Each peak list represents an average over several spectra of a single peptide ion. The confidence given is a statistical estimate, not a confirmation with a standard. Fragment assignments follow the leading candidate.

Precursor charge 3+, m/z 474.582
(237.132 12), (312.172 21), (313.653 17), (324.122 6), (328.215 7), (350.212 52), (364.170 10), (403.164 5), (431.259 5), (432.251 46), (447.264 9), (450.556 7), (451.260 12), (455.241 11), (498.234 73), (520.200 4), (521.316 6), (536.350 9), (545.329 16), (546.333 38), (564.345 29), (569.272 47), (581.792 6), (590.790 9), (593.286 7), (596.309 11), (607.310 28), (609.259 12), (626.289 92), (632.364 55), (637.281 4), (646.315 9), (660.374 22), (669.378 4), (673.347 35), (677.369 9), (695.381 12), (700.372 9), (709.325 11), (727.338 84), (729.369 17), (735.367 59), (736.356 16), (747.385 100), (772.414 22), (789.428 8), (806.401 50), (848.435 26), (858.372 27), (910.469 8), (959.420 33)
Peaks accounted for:
312.172 y2
498.234 y4
569.272 y5
626.289 y6
313.653 y6^2
727.338 y7
364.170 y7^2
858.372 y8
959.420 y9
593.286 y11^2
237.132 b2
350.212 b3
564.345 b5
695.381 b6
609.259 y6-NH3
709.325 y7-H2O
546.333 b5-H2O
677.369 b6-H2O
536.350 a5
324.122 int GEH
328.215 int LIT
Possible peptides: {"VHLITMTGAGEHR": "confident"}
Mods: none | Formula: C60H100N20O18S | Bond coverage: 9 of 12

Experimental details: Sample origin: Zea mays. Acquired with CID fragmentation.